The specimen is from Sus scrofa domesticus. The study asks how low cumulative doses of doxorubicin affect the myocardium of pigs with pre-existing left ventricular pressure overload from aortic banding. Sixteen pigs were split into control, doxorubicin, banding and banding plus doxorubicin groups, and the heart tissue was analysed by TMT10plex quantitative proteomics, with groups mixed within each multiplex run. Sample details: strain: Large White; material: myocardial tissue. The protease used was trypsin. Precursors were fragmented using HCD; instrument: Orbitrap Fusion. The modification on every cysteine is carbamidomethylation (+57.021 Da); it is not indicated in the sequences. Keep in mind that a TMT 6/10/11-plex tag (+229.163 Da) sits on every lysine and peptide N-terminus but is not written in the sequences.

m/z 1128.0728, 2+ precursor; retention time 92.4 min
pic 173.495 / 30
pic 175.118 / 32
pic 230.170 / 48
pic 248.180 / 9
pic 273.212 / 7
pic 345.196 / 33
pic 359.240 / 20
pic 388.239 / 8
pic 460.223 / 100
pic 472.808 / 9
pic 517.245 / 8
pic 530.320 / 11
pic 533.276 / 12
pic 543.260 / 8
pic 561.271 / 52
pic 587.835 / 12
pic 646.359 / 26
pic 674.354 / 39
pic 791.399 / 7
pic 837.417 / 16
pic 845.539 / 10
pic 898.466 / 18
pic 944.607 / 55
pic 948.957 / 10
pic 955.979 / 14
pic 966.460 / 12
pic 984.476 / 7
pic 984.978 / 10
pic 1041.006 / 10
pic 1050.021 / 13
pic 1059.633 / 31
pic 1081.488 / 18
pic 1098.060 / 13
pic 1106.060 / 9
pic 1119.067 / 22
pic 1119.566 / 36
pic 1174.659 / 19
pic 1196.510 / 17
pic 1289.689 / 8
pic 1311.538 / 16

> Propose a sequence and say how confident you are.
{"DDTIYEDDDVKEAIR": "99%"}

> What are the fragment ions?
y1 175.118; y3 359.240; y5 845.539; y6 944.607; y7 1059.633; y7(2+) 530.320; y8 1174.659; y8(2+) 587.835; y9 1289.689; y11(2+) 791.399; y13(2+) 898.466; y14(2+) 955.979; b1 345.196; b2 460.223; b3 561.271; b4 674.354; b5 837.417; b6 966.460; b7 1081.488; b8 1196.510; b9 1311.538; b12(2+) 948.957; b13(2+) 984.476; b3-H2O 543.260; a3 533.276; a4 646.359; precursor-H2O(2+) 1119.067; precursor-NH3(2+) 1119.566; intact tag 230.170; b13(2+) isotope 984.978

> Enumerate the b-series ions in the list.
b1, b2, b3, b4, b5, b6, b7, b8, b9, b12 and b13.

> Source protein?
Cytochrome b-c1 complex subunit 7 (UQCRB, A0A4X1U2M7), residues 35 to 49.

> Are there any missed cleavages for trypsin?
Missed cleavages: 1; C-terminal to K11.